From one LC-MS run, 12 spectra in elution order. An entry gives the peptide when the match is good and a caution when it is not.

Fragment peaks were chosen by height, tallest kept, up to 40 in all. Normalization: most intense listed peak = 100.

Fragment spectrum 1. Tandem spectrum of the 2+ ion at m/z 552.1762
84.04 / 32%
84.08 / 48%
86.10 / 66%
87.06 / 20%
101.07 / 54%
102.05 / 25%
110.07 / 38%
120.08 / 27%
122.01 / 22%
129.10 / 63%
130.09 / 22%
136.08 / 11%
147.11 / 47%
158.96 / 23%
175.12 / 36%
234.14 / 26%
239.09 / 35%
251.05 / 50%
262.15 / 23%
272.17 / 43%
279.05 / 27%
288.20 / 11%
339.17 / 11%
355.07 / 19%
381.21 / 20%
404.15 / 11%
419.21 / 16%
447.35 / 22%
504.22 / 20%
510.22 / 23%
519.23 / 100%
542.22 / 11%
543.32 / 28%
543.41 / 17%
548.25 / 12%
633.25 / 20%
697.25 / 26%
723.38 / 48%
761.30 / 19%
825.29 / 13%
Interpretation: C[Methylthio]EQC[Methylthio]EM[Oxidation]PR, probability 99%
Monoisotopic mass: 1102.3374 Da | Precursor error: +0.4 ppm | Measured neutral mass: 1102.338 Da | Residues the ladder does not order: C1-E2
Matched peaks: 84.04 (immonium E-18); 101.07 (immonium Q); 102.05 (immonium E); 122.01 (a1); 175.12 (y1); 251.05 (a2); 272.17 (y2); 279.05 (b2); 404.15 (y6-18^2+); 419.21 (y3); 548.25 (y4); 633.25 (y5-64); 697.25 (y5); 761.30 (y6-64)

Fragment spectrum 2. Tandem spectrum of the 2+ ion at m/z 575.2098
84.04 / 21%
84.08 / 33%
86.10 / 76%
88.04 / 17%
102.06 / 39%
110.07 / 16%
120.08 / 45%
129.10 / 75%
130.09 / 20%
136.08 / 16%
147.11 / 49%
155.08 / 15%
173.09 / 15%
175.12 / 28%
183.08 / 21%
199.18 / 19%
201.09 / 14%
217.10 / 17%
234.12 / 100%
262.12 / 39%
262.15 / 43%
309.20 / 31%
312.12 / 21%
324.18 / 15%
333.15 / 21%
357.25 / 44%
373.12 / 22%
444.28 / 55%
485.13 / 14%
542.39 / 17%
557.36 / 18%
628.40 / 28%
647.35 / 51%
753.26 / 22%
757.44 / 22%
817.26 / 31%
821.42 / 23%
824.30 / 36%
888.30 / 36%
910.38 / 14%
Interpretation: NFASC[Methylthio]M[Oxidation]GDSR, probability 90%
Monoisotopic mass: 1148.4049 Da | Precursor error: +0.1 ppm | From protein: Influenza virus NS1A-binding protein (IVNS1ABP, Q9Y6Y0) | Measured neutral mass: 1148.405 Da | Residues the ladder does not order: N1-F2, S4-D8
Matched peaks: 88.04 (immonium D); 120.08 (immonium F); 175.12 (y1); 234.12 (a2); 262.12 (b2); 262.15 (y2); 333.15 (b3); 753.26 (y7-64); 817.26 (y7); 824.30 (y8-64); 888.30 (y8)

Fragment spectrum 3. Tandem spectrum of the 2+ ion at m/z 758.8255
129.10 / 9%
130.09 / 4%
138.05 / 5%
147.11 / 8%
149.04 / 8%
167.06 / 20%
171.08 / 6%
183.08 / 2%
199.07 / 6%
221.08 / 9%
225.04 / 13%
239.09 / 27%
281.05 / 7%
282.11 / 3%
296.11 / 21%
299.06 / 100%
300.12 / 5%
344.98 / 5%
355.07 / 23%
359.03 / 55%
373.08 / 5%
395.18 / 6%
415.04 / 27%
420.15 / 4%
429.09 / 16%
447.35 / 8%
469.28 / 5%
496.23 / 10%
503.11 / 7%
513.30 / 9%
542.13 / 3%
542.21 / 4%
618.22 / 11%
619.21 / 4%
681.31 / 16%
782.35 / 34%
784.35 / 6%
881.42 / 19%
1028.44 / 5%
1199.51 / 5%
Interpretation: ESTGNM[Oxidation]VTGQTVC[Methylthio]K, probability 99%
Monoisotopic mass: 1515.6368 Da | Precursor error: -0.2 ppm | From protein: Condensin complex subunit 1 (NCAPD2, Q15021) | Measured neutral mass: 1515.636 Da | Residues the ladder does not order: E1-T3, G4-M6, G9-Q10
Matched peaks: 129.10 (y1-18); 130.09 (y1-17); 147.11 (y1); 199.07 (b2-18); 296.11 (y2); 300.12 (b3-18); 395.18 (y3); 420.15 (internal TGNM[Oxidation]); 496.23 (y4); 618.22 (b6-18); 619.21 (b6-17); 681.31 (y6); 782.35 (y7); 881.42 (y8); 1199.51 (y11)

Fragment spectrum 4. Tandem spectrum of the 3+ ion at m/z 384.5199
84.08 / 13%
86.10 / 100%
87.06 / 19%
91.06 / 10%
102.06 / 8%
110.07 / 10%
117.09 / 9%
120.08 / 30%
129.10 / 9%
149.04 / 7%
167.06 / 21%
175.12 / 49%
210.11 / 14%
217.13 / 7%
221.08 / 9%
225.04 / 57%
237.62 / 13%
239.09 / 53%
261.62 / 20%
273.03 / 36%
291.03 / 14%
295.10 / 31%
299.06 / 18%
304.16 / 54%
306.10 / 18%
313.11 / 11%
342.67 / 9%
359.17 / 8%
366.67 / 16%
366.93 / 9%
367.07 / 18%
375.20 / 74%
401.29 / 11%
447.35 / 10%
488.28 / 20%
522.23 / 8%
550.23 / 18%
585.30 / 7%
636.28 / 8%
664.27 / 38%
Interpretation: C[Methylthio]RPFNLAER, probability 99%
Monoisotopic mass: 1150.5376 Da | Precursor error: +0.3 ppm | From protein: Kinesin-like protein KIF11 (KIF11, P52732) | Measured neutral mass: 1150.538 Da | Residues the ladder does not order: C1-R2, P3-F4
Matched peaks: 86.10 (immonium L/I); 87.06 (immonium N); 102.06 (immonium E); 120.08 (immonium F); 175.12 (y1); 304.16 (y2); 306.10 (b2); 359.17 (internal PFN); 375.20 (y3); 488.28 (y4); 522.23 (a4); 550.23 (b4); 585.30 (y5-17); 636.28 (a5); 664.27 (b5)

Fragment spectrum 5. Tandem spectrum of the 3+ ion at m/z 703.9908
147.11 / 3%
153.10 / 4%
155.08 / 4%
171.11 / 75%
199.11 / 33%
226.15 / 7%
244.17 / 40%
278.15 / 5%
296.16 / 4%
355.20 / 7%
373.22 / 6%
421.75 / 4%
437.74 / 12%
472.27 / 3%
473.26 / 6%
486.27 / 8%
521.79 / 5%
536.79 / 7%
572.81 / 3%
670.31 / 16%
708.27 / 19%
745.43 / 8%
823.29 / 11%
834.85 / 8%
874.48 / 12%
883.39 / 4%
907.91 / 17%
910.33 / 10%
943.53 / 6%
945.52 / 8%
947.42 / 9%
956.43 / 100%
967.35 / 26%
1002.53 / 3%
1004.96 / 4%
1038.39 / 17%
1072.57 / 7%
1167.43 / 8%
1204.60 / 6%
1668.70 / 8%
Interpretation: TPPPRPSPLEAGSDGC[Methylthio]EEPK, probability 98%
Monoisotopic mass: 2108.9507 Da | Precursor error: -0.1 ppm | From protein: Spindlin interactor and repressor of chromatin-binding protein (SPINDOC, Q9BUA3) | Measured neutral mass: 2108.951 Da | Residues the ladder does not order: P4-L9, G15-E18
Matched peaks: 147.11 (y1); 171.11 (a2); 199.11 (b2); 226.15 (y2-18); 244.17 (y2); 278.15 (b3-18); 296.16 (b3); 355.20 (y3-18); 472.27 (b9^2+); 536.79 (b10^2+); 670.31 (y19^3+); 708.27 (y6); 823.29 (y7); 907.91 (y17^2+); 910.33 (y8); 943.53 (b9); 947.42 (y18-18^2+); 956.43 (y18^2+); 967.35 (y9); 1004.96 (y19^2+); 1038.39 (y10); 1072.57 (b10); 1167.43 (y11)

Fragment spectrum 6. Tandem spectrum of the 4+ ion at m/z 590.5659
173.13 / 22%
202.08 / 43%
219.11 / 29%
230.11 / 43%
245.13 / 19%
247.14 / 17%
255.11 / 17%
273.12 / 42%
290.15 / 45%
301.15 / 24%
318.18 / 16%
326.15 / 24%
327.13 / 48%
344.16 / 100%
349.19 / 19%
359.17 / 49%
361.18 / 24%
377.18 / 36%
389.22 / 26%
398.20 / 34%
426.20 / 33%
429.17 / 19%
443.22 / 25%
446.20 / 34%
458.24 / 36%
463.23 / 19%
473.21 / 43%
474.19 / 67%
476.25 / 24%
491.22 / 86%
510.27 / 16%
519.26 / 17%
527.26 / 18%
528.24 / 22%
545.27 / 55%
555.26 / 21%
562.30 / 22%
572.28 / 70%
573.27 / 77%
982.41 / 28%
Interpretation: SHSVVQQPESPVYVGHPVSVVK, probability 50%; or LFLDHPHRLTGNKVQQYHR, probability 5%
More than one sequence is compatible with the scan.
Measured neutral mass: 2358.234 Da
Matched peaks for the leading candidate: 173.13 (y3^2+); 510.27 (b5)

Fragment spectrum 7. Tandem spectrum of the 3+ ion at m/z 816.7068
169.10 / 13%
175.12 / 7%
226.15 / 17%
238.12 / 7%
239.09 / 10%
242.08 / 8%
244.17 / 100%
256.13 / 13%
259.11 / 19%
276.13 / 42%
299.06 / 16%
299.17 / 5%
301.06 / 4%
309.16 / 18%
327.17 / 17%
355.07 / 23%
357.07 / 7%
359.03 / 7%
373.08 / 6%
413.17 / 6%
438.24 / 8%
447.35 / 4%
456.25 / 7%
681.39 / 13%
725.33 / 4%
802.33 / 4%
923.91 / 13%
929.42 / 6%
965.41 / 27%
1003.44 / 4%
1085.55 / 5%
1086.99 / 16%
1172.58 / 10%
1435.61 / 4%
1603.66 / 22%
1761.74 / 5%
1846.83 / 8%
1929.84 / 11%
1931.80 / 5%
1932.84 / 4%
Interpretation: FQPASAPAEDC[Methylthio]ISSSTEPKPDPK, probability 90%
Monoisotopic mass: 2447.0985 Da | Precursor error: +0.0 ppm | From protein: Cytoskeleton-associated protein 5 (CKAP5, Q14008) | Measured neutral mass: 2447.099 Da | Residues the ladder does not order: F1-Q2, P3-A6, P7-I12, S14-E17, P18-K19, P20-D21, P22-K23
Matched peaks: 169.10 (internal PA); 226.15 (y2-18); 238.12 (internal PAS-18); 244.17 (y2); 256.13 (internal PAS); 259.11 (b2-17); 276.13 (b2); 327.17 (internal PASA); 413.17 (internal PAED); 438.24 (y4-18); 456.25 (y4); 681.39 (y6); 923.91 (y17^2+); 1085.55 (y10); 1086.99 (y21^2+); 1172.58 (y11); 1846.83 (y17)

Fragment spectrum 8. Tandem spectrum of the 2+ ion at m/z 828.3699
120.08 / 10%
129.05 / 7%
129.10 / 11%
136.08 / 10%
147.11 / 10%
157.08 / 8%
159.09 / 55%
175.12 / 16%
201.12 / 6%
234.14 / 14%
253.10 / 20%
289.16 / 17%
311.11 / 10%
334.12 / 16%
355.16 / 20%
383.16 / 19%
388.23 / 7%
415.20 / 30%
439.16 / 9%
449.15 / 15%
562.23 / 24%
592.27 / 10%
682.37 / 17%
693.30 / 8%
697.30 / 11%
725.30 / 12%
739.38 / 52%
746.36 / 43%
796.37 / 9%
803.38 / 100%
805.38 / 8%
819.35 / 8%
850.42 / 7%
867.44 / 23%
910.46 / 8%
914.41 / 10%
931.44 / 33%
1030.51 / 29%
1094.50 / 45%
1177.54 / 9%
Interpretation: LDWM[Oxidation]YQGPGGM[Oxidation]VNR, probability 99%
Monoisotopic mass: 1654.7232 Da | Precursor error: +1.2 ppm | From protein: Pre-mRNA-splicing factor CWC25 homolog (CWC25, Q9NXE8) | Measured neutral mass: 1654.725 Da | Residues the ladder does not order: L1-W3, P8-M11
Matched peaks: 136.08 (immonium Y); 159.09 (immonium W); 175.12 (y1); 201.12 (a2); 289.16 (y2); 311.11 (internal M[Oxidation]Y); 334.12 (internal WM[Oxidation]); 388.23 (y3); 415.20 (b3); 439.16 (internal M[Oxidation]YQ); 449.15 (internal DWM[Oxidation]); 562.23 (b4); 697.30 (a5); 725.30 (b5); 739.38 (y8-64); 746.36 (y7); 796.37 (prec-64^2+); 803.38 (y8); 867.44 (y9-64); 914.41 (y9-17); 931.44 (y9); 1030.51 (y10-64); 1094.50 (y10); 1177.54 (y11-64)

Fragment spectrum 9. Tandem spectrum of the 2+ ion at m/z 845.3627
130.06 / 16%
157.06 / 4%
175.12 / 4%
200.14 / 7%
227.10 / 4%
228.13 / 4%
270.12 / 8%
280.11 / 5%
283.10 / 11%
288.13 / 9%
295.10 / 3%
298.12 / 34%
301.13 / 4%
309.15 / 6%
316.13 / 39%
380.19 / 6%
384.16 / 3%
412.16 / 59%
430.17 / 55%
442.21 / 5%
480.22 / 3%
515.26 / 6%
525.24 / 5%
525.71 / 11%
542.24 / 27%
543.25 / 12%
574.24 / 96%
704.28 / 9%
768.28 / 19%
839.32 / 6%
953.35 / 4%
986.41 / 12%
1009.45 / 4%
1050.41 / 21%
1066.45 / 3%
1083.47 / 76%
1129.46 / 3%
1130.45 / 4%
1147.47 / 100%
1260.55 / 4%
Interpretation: EWNLPPNAPAC[Methylthio]M[Oxidation]ER, probability 99%
Monoisotopic mass: 1688.7109 Da | Precursor error: -0.0 ppm | From protein: Methylosome protein WDR77 (WDR77, Q9BQA1) | Measured neutral mass: 1688.711 Da | Residues the ladder does not order: E1-W2, P9-E13
Matched peaks: 175.12 (y1); 200.14 (internal NL-28); 228.13 (internal NL); 288.13 (a2); 298.12 (b2-18); 301.13 (internal WN); 309.15 (internal PPN); 316.13 (b2); 380.19 (internal PPNA); 412.16 (b3-18); 430.17 (b3); 515.26 (a4); 525.24 (b4-18); 525.71 (y9^2+); 542.24 (y10-64^2+); 543.25 (b4); 574.24 (y10^2+); 704.28 (y6-64); 768.28 (y6); 839.32 (y7); 953.35 (y8); 986.41 (y9-64); 1050.41 (y9); 1083.47 (y10-64); 1129.46 (y10-18); 1130.45 (y10-17); 1147.47 (y10); 1260.55 (y11)

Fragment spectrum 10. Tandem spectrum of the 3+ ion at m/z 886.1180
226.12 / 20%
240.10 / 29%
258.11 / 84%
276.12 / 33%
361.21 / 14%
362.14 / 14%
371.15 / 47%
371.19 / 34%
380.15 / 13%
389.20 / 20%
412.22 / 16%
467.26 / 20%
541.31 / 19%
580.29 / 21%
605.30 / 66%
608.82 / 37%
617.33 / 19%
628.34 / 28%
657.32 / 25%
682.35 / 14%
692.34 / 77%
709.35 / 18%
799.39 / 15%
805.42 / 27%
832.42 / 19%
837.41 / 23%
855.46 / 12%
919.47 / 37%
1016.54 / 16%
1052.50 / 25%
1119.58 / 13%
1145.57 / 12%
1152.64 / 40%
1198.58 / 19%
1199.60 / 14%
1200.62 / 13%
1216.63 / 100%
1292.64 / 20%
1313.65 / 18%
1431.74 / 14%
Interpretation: SSTLPSADPQLQSQPSLNLSPVM[Oxidation]SR, probability 90%
Monoisotopic mass: 2655.3174 Da | Precursor error: +5.6 ppm | From protein: Transcription factor E2F7 (E2F7, Q96AV8) | Measured neutral mass: 2655.332 Da | Residues the ladder does not order: S1-T3, P5-Q12, S13-Q14, S16-L17, P21-R25
Matched peaks: 226.12 (internal PQ); 258.11 (b3-18); 276.12 (b3); 361.21 (a4); 371.15 (internal PSAD); 371.19 (b4-18); 389.20 (b4); 412.22 (internal PSLN); 467.26 (internal PQLQ); 541.31 (y5-64); 605.30 (y5); 608.82 (y11^2+); 628.34 (y6-64); 682.35 (internal PQLQSQ); 692.34 (y6); 805.42 (y7); 919.47 (y8); 1119.58 (y10); 1152.64 (y11-64); 1199.60 (y11-17); 1216.63 (y11); 1431.74 (y13)

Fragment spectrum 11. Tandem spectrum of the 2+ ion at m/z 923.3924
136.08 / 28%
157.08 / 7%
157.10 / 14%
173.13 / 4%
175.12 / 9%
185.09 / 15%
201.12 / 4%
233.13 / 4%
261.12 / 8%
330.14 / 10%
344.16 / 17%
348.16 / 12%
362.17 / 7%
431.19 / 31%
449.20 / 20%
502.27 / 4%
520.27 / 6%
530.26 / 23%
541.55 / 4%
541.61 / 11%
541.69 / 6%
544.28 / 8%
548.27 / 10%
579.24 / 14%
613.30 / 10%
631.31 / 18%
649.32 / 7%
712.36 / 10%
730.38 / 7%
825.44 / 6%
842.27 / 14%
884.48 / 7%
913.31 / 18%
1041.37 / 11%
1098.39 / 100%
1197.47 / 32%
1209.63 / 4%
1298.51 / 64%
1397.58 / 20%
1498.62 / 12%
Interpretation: SPYTVTVGQAC[Methylthio]NPSAC[Methylthio]R, probability 99%
Monoisotopic mass: 1844.7678 Da | Precursor error: +1.3 ppm | From protein: Filamin-A (FLNA, P21333) | Measured neutral mass: 1844.770 Da | Residues the ladder does not order: S1-P2, C11-N12, P13-C16
Matched peaks: 136.08 (immonium Y); 157.10 (a2); 173.13 (internal TV-28); 175.12 (y1); 185.09 (b2); 201.12 (internal TV); 233.13 (internal PY-28); 261.12 (internal PY); 330.14 (b3-18); 344.16 (internal PYT-18); 348.16 (b3); 362.17 (internal PYT); 431.19 (b4-18); 449.20 (b4); 520.27 (a5); 530.26 (b5-18); 548.27 (b5); 579.24 (y5); 631.31 (b6-18); 649.32 (b6); 730.38 (b7-18); 842.27 (y7); 913.31 (y8); 1041.37 (y9); 1098.39 (y10); 1197.47 (y11); 1298.51 (y12); 1397.58 (y13); 1498.62 (y14)

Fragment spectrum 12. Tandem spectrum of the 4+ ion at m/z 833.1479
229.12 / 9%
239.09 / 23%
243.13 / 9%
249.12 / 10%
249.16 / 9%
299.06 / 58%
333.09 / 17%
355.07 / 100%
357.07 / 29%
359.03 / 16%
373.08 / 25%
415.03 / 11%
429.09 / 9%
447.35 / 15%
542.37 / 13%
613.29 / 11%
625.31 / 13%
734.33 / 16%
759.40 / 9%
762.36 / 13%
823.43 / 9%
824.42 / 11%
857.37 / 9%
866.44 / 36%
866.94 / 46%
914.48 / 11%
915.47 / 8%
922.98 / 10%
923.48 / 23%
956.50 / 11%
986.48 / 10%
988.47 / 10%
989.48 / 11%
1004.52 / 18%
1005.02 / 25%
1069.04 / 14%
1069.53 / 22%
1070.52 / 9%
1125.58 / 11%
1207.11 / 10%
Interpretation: EFC[Methylthio]SYLQYLEYLSQNRPPPNAYELFAK, probability 60%
Measured neutral mass: 3328.562 Da
Matched peaks: 249.12 (a2); 823.43 (y7-18); 824.42 (y7-17); 866.44 (y15^2+); 866.94 (y15^2+ M+1); 914.48 (y16-17^2+); 922.98 (y16^2+); 1004.52 (y17^2+); 1005.02 (y17^2+ M+1); 1069.04 (y18^2+); 1069.53 (y18^2+ M+1); 1125.58 (y19^2+); 1207.11 (y20^2+)

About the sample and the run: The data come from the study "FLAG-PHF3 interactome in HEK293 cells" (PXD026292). Organism: Homo sapiens. For digestion, trypsin was used. MS/MS on Q Exactive, fragmentation by HCD.